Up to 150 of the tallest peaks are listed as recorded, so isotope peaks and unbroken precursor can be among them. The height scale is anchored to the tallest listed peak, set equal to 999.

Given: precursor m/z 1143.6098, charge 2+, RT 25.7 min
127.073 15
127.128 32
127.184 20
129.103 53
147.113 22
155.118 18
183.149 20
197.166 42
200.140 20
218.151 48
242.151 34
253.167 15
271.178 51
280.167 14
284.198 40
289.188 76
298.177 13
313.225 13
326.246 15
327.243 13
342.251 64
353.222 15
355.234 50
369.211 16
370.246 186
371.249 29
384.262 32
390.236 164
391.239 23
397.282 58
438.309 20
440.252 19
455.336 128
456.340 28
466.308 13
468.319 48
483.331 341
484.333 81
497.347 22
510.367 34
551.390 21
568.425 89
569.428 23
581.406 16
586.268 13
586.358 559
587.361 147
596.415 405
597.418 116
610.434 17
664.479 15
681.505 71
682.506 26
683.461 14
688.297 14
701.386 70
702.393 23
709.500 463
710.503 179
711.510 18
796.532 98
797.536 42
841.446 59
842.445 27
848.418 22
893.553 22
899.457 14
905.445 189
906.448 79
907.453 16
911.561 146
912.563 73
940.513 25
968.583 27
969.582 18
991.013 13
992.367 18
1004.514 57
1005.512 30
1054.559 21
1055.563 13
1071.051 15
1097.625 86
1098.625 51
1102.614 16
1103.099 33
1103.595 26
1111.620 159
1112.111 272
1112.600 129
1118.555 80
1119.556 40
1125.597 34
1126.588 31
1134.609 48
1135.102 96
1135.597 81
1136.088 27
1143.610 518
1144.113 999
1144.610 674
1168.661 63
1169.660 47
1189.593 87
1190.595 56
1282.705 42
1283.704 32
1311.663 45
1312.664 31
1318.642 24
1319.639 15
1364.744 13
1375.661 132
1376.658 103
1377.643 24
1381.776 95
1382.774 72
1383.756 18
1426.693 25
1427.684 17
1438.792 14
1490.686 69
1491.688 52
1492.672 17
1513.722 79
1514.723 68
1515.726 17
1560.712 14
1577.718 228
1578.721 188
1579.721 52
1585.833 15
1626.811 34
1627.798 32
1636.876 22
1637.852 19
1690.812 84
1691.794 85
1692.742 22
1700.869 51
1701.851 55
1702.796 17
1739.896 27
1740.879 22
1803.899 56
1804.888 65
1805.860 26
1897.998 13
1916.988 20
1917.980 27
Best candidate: KAAVILISDGEANVGM[Oxidation]DPVTAAK, almost certain
Formula: C98H168N26O34S
Calculated mass: 2285.1937 Da
Source protein: OmpA family protein (DVU_1422, Q72C62)
Taxon: Nitratidesulfovibrio vulgaris
Peak assignments:
ion	m/z
y1-H2O	129.10
y1	147.11
b2	200.14
y2	218.15
int AAV	242.15
b3-H2O	253.17
b3	271.18
int PVT-H2O	280.17
int AVI	284.20
y3	289.19
int PVT	298.18
int VIL	326.25
a4	342.25
b4-NH3	353.22
int AAVI	355.23
b4	370.25
b4 isotope	371.25
y4	390.24
y4 isotope	391.24
int AVIL	397.28
int PVTAA	440.25
a5	455.34
a5 isotope	456.34
b5-NH3	466.31
b5	483.33
b5 isotope	484.33
a6	568.43
a6 isotope	569.43
y6	586.36
y6 isotope	587.36
b6	596.42
b6 isotope	597.42
a7	681.51
a7 isotope	682.51
y7	701.39
y7 isotope	702.39
b7	709.50
b7 isotope	710.50
b7 2nd isotope	711.51
b8	796.53
b8 isotope	797.54
y9-CH4SO	841.45
y9-CH4SO isotope	842.45
y8	848.42
b9-H2O	893.55
b18++	899.46
y9	905.45
y9 isotope	906.45
y9 2nd isotope	907.45
b9	911.56
b9 isotope	912.56
y10-CH4SO	940.51
b10	968.58
b10 isotope	969.58
b20-NH3++	991.01
y10	1004.51
y10 isotope	1005.51
y11-CH4SO	1054.56
y11-CH4SO isotope	1055.56
y22-NH3++	1071.05
b11	1097.63
b11 isotope	1098.63
y11	1118.56
y11 isotope	1119.56
y12-CH4SO	1125.60
precursor-H2O++	1134.61
precursor-NH3++	1135.10
precursor-NH3++ isotope	1135.60
precursor++	1143.61
precursor++ isotope	1144.11
precursor++ 2nd isotope	1144.61
b12	1168.66
b12 isotope	1169.66
y12	1189.59
y12 isotope	1190.60
b13	1282.71
b13 isotope	1283.70
y14-CH4SO	1311.66
y14-CH4SO isotope	1312.66
y13	1318.64
y13 isotope	1319.64
b14-NH3	1364.74
y14	1375.66
y14 isotope	1376.66
b14	1381.78
b14 isotope	1382.77
y15-CH4SO	1426.69
y15-CH4SO isotope	1427.68
b15	1438.79
y15	1490.69
y15 isotope	1491.69
y16-CH4SO	1513.72
y16-CH4SO isotope	1514.72
y16-CH4SO 2nd isotope	1515.73
y16	1577.72
y16 isotope	1578.72
y16 2nd isotope	1579.72
b16	1585.83
y17-CH4SO	1626.81
y17	1690.81
b17	1700.87
y18-CH4SO	1739.90
y18	1803.90
y18 isotope	1804.89
y19	1916.99
y19 isotope	1917.98

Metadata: The study's record names Nitratidesulfovibrio vulgaris str. Hildenborough and Methanococcus maripaludis S2. Experimental condition: material: whole cells; medium: CCMA medium, anaerobic, 37 °C; time: stationary phase. Digested with trypsin. Measured on Orbitrap Exploris 480 (HCD).